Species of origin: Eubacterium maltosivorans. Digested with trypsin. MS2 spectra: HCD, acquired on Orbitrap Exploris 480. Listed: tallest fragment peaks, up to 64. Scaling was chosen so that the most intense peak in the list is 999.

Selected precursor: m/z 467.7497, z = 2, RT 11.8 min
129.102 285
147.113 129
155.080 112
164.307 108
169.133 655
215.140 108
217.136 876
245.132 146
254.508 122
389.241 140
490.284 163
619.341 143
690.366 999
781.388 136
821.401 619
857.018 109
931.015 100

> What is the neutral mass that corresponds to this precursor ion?
Taking the proton mass 1.00728 off the m/z and then multiplying by 2 gives 933.485 Da.

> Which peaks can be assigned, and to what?
690.366,y6
217.136,a2
821.401,y7
129.102,y1-H2O
490.284,y4
245.132,b2
619.341,y5
389.241,y3
147.113,y1
215.140,internal TL

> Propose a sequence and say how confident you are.
IMAETLEK
Match probability: 0.99

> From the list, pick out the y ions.
y1, y3, y4, y5, y6 and y7.